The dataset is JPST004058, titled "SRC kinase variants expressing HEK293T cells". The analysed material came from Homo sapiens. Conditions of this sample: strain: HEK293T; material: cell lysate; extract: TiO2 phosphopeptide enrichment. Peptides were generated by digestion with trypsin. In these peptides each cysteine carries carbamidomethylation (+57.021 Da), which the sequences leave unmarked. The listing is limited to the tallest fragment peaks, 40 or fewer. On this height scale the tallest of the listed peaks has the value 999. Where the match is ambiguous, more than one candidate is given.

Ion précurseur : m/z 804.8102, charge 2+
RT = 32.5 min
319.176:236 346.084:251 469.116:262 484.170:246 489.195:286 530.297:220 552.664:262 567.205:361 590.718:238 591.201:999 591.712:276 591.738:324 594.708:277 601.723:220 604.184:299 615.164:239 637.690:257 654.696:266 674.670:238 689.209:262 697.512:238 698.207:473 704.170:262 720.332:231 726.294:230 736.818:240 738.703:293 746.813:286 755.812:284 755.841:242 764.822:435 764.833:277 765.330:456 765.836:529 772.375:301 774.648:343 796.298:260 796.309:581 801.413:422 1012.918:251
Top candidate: RYDY[Phospho]LEFT[Phospho]DAR (prob. 40%) or RY[Phospho]DY[Phospho]LEFTDAR (prob. 10%) or RY[Phospho]DYLEFT[Phospho]DAR (prob. 5%) or none of these (prob. 45%)
Positional isomers that this scan does not fully resolve.
Precursor neutral mass: 1607.606 Da
Fragment ions for the first candidate:
319.176:236[?] 346.084:251[?] 469.116:262[?] 484.170:246[?] 489.195:286[?] 530.297:220[?] 552.664:262[?] 567.205:361[?] 590.718:238[?] 591.201:999[?] 591.712:276[?] 591.738:324[?] 594.708:277[?] 601.723:220[?] 604.184:299[?] 615.164:239[?] 637.690:257[?] 654.696:266[?] 674.670:238[?] 689.209:262[?] 697.512:238[?] 698.207:473[?] 704.170:262[?] 720.332:231[y(6)-H3PO4] 726.294:230[?] 736.818:240[?] 738.703:293[?] 746.813:286[?] 755.812:284[p-H3PO4^2] 755.841:242[?] 764.822:435[?] 764.833:277[?] 765.330:456[?] 765.836:529[?] 772.375:301[?] 774.648:343[?] 796.298:260[p-NH3^2] 796.309:581[?] 801.413:422[?] 1012.918:251[?]